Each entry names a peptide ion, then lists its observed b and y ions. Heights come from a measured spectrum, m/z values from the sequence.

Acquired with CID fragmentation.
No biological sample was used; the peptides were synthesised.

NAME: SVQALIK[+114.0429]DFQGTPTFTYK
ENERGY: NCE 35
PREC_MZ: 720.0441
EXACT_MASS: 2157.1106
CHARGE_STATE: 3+
Product m/z	height [%]	Ion
279.650	1	y4^2+
310.176	2	y2
315.166	9	b3
378.700	9	y6^2+
386.203	16	b4
411.224	4	y3
427.758	1	b7^2+
429.224	5	y7^2+
457.735	1	y8^2+
485.272	1	b8^2+
499.287	28	b5
521.764	10	y9^2+
558.292	5	y4
595.298	16	y10^2+
612.372	36	b6
622.835	19	b10^2+
651.346	3	b11^2+
652.812	100	y11^2+
659.340	3	y5
701.870	15	b12^2+
756.393	49	y6
773.880	51	y12^2+
830.422	64	y13^2+
854.509	20	b7
857.440	7	y7
874.454	2	b15^2+
886.965	46	y14^2+
914.462	53	y8
922.483	60	y15^2+
924.978	2	b16^2+
969.536	10	b8
986.512	57	y16^2+
1042.520	7	y9
1116.605	4	b9
1189.589	1	y10
1304.616	1	y11
1402.733	2	b12

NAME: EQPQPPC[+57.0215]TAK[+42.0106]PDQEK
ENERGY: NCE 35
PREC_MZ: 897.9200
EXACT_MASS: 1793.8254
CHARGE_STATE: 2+
Product m/z	height [%]	Ion
483.220	2	b4
616.294	24	y5
656.814	50	y11^2+
760.346	3	b13^2+
769.369	100	y13^2+
786.399	7	y6
833.399	2	y14^2+
857.436	3	y7
958.484	3	y8
1009.441	2	b9
1179.546	7	b10
1215.567	3	y10
1312.620	43	y11
1391.626	1	b12
1537.732	2	y13

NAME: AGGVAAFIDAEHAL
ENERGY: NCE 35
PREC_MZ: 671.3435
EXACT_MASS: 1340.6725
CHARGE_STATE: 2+
Product m/z	height [%]	Ion
285.156	15	b4
340.198	12	y3
356.193	20	b5
427.230	37	b6
458.232	2	y8^2+
469.241	10	y4
529.269	5	y10^2+
540.278	33	y5
570.278	22	b12^2+
574.298	39	b7
578.803	3	y11^2+
605.796	60	b13^2+
607.314	6	y12^2+
635.825	2	y13^2+
655.305	52	y6
687.382	28	b8
768.389	75	y7
802.409	19	b9
873.446	10	b10
915.457	100	y8
986.494	63	y9
1002.489	15	b11
1057.531	70	y10
1139.548	6	b12
1210.585	2	b13

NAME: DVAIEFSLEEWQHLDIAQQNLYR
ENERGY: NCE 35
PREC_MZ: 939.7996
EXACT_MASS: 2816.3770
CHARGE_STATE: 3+
Product m/z	height [%]	Ion
286.140	9	b3
338.182	12	y2
347.188	6	y5^2+
399.224	15	b4
411.217	6	y6^2+
446.735	6	y7^2+
451.266	9	y3
503.277	6	y8^2+
528.266	12	b5
560.791	3	y9^2+
565.309	58	y4
617.333	9	y10^2+
675.335	15	b6
685.862	33	y11^2+
693.368	36	y5
749.892	24	y12^2+
762.367	18	b7
792.870	33	b13^2+
821.426	48	y6
842.931	33	y13^2+
849.412	21	b14^2+
875.451	39	b8
892.464	58	y7
906.926	70	b15^2+
907.453	82	y14^2+
963.468	36	b16^2+
971.974	36	y15^2+
998.986	33	b17^2+
1004.494	18	b9
1005.548	27	y8
1028.516	30	y16^2+
1063.016	12	b18^2+
1072.032	24	y17^2+
1120.575	27	y9
1127.045	24	b19^2+
1133.536	30	b10
1145.566	70	y18^2+
1184.066	18	b20^2+
1210.088	100	y19^2+
1233.659	12	y10
1240.608	64	b21^2+
1266.630	33	y20^2+
1302.148	48	y21^2+
1319.615	9	b11
1322.140	18	b22^2+
1370.718	3	y11
1447.674	6	b12
1584.733	3	b13
1812.844	6	b15
1925.928	6	b16
1996.965	3	b17

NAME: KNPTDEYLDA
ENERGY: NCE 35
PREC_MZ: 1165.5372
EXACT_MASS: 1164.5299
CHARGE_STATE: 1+
Product m/z	height [%]	Ion
441.246	1	b4
556.273	18	b5
685.315	9	b6
848.378	16	b7
923.399	48	y8
961.463	46	b8
1037.442	9	y9
1076.490	100	b9

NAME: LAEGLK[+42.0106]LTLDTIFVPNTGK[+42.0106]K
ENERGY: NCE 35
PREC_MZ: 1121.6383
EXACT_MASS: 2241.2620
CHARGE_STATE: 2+
Product m/z	height [%]	Ion
374.240	1	y3
475.287	4	y4
484.277	1	b5
589.330	1	y5
599.340	1	b11^2+
654.382	3	b6
686.383	100	y6
738.409	1	y13^2+
767.466	4	b7
785.452	20	y7
868.514	5	b8
884.498	1	b16^2+
932.520	26	y8
935.022	1	b17^2+
936.546	2	y16^2+
963.533	7	b18^2+
965.056	6	y17^2+
981.598	8	b9
1045.604	8	y9
1048.586	4	b19^2+
1065.096	3	y19^2+
1096.625	7	b10
1146.652	7	y10
1197.672	6	b11
1261.679	13	y11
1310.757	7	b12
1374.763	6	y12
1457.825	9	b13
1475.810	9	y13
1556.893	27	b14
1588.895	3	y14
1759.000	2	y15
1869.037	2	b17

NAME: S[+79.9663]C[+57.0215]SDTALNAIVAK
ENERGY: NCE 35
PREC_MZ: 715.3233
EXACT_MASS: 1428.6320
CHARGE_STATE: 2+
Product m/z	height [%]	Ion
218.150	11	y2
317.218	44	y3
328.036	14	b2
400.255	3	y8^2+
415.068	9	b3
430.302	31	y4
450.779	9	y9^2+
501.340	32	y5
508.293	4	y10^2+
530.095	14	b4
615.382	100	y6
631.143	28	b5
631.824	9	y12^2+
702.180	11	b6
728.466	56	y7
799.504	47	y8
815.264	11	b7
900.551	42	y9
929.307	10	b8
1000.344	14	b9
1015.578	45	y10
1102.610	22	y11
1113.428	18	b10
1212.497	14	b11
1283.534	8	b12

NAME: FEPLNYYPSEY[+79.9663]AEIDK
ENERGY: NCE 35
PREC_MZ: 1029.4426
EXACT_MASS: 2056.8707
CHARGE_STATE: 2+
Product m/z	height [%]	Ion
375.224	2	y3
487.255	2	b4
504.266	1	y4
575.304	2	y5
601.298	3	b5
729.297	2	y11^2+
764.361	12	b6
786.319	2	y12^2+
818.333	4	y6
891.387	100	y14^2+
927.425	22	b7
947.376	3	y7
955.908	5	y15^2+
1034.408	3	y8
1131.461	65	y9
1240.552	1	b10
1294.524	45	y10
1457.587	13	y11
1554.619	1	b12
1571.630	8	y12
1683.661	1	b13
1684.714	1	y13
1781.767	2	y14
1796.745	3	b14
1911.772	1	b15